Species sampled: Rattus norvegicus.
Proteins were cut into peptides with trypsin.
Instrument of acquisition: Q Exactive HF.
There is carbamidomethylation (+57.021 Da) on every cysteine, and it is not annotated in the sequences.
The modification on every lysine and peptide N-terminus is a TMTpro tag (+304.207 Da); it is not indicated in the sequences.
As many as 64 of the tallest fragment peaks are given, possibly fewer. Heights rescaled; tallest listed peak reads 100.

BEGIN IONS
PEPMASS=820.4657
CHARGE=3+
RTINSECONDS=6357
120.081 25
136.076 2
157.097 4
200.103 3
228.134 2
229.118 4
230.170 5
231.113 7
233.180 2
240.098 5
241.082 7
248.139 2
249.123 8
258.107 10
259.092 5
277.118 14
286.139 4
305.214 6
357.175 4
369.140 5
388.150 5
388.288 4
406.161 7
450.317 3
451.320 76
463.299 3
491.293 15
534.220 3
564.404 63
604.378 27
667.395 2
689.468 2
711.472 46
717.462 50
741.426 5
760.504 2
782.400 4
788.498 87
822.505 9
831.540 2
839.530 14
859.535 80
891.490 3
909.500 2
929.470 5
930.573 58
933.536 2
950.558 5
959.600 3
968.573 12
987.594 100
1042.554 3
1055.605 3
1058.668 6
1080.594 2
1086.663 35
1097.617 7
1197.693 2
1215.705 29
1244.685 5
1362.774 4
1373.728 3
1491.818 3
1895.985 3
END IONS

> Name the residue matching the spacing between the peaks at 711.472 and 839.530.
The peaks are 128.058 apart, matching glutamine (Q) with residue mass 128.059.

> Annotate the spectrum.
451.320 -> y_1 +K, 564.404 -> y_2 +L, 711.472 -> y_3 +F, 839.530 -> y_4 +Q, 968.573 -> y_5 +E, 1097.617 -> y_6 +E, 1244.685 -> y_7 +F, 1373.728 -> y_8 +E, 491.293 -> b_1 +W, 604.378 -> b_2 +L, 717.462 -> b_3 +L, 788.498 -> b_4 +A, 859.535 -> b_5 +A, 930.573 -> b_6 +A, 987.594 -> b_7 +G, 1086.663 -> b_8 +V, 1215.705 -> b_9 +E, 1362.774 -> b_10 +F, 1491.818 -> b_11 +E, 1895.985 -> b_14 +EQF, 822.505 -> y_4-NH3, 950.558 -> y_5-H2O, 1080.594 -> y_6-NH3, 1197.693 -> b_9-H2O, 463.299 -> a_1, 689.468 -> a_3, 760.504 -> a_4, 831.540 -> a_5, 959.600 -> a_7, 1058.668 -> a_8, 157.097 -> internal GV, 200.103 -> internal AAG, 228.134 -> internal AGV, 229.118 -> internal VE, 240.098 -> internal EQ-H2O, 241.082 -> internal EE-H2O, 249.123 -> internal EF-CO, 258.107 -> internal EQ, 259.092 -> internal EE, 277.118 -> internal EF, 286.139 -> internal GVE, 357.175 -> internal AGVE, 388.150 -> internal EFE-H2O, 406.161 -> internal EFE, 534.220 -> internal FEEQ, 120.081 -> Imm-F, 305.214 -> intact tag

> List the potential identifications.
WLLAAAGVEFEEQFLK
Certainty: near certain

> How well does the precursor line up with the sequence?
Compared with the calculated m/z (820.4659), the error amounts to -0.2 ppm.

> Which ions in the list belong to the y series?
y1, y2, y3, y4, y5, y6, y7 and y8.